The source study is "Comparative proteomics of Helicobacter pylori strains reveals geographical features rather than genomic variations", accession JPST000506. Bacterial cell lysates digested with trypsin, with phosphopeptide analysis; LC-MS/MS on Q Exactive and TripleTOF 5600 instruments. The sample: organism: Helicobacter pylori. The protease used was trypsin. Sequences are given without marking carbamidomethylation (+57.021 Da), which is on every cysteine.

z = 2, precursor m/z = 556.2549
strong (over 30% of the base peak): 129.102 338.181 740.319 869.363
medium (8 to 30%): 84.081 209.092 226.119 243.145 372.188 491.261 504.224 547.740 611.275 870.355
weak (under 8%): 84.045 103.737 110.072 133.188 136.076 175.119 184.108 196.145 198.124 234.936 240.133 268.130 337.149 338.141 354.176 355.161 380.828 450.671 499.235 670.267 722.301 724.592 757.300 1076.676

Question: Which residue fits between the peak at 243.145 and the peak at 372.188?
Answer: The spacing of 129.043 matches glutamate (E), whose residue mass is 129.043.

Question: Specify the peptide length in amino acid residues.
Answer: 9 residues in total.

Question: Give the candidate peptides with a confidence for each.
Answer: NKEESADYR (very strong)

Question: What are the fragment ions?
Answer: 175.119 (y1); 338.181 (y2); 611.275 (y5); 740.319 (y6); 869.363 (y7); 499.235 (y8^2); 243.145 (b2); 372.188 (b3); 226.119 (b2-NH3); 354.176 (b3-H2O); 355.161 (b3-NH3); 757.300 (b7-NH3); 547.740 (precursor-NH3^2); 84.045 (imm(E-H2O)); 84.081 (imm(K-NH3)); 136.076 (imm(Y))

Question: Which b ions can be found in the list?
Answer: b2 and b3.

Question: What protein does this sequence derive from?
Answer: Aspartyl/glutamyl-tRNA(Asn/Gln) amidotransferase subunit B (gatB, O25372, Helicobacter pylori), residues 263 to 271.

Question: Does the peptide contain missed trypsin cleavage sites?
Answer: After K2; 1 in total.

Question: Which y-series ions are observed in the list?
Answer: y1, y2, y5, y6, y7 and y8.